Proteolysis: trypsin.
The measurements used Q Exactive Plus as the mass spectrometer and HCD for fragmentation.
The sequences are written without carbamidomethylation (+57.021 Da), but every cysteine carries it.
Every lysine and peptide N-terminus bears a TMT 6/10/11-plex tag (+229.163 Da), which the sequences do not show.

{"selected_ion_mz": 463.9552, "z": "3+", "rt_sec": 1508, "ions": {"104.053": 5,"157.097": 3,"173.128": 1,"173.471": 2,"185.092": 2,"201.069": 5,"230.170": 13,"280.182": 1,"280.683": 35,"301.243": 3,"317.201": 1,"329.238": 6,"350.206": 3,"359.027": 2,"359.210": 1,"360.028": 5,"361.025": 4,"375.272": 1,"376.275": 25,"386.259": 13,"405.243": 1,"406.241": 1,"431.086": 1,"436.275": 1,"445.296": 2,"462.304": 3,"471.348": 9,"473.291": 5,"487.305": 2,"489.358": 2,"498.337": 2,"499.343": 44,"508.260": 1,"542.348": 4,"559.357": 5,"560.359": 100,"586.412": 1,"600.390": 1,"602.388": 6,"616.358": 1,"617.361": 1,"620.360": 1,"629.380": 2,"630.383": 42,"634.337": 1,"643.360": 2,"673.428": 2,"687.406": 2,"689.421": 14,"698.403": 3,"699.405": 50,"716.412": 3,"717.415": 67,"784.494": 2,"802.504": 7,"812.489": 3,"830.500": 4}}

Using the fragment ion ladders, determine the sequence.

The neutral mass calculated from the precursor m/z 463.9552 and charge 3+ is 1388.844 Da.

b series, N-terminal end first, starting from the mass of a proton (1.007):
b1 329.238: +328.231 = V with the terminal +229.16
b2 386.259: +57.021 = G
b3 499.343: +113.084 = L/I
b4 630.383: +131.040 = M
b5 717.415: +87.032 = S
b6 830.500: +113.085 = L/I
Between the last b ion and the whole peptide (MH+ - H2O): 541.34 = a gap that this step does not resolve

Combined: VGLMSL{541.34}. These steps give only the mass of each gap. Mass does not tell L from I, so L stands for either.

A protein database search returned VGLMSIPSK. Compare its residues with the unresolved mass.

PSK[TMT6plex] weighs 541.343, for the gap of 541.34.
Whole peptide: calculated 1388.847 Da, measured 1388.844.

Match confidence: 99%
Fragment annotation:
* 104.053 = imm. M
* 157.097 = PS-CO internal
* 185.092 = PS internal
* 230.170 = tag ion
* 280.683 = y3++
* 301.243 = a1
* 329.238 = b1
* 376.275 = y1
* 386.259 = b2
* 445.296 = y2-H2O
* 471.348 = a3
* 499.343 = b3
* 542.348 = y3-H2O
* 560.359 = y3
* 602.388 = a4
* 630.383 = b4
* 689.421 = a5
* 699.405 = b5-H2O
* 717.415 = b5
* 802.504 = a6
* 812.489 = b6-H2O
* 830.500 = b6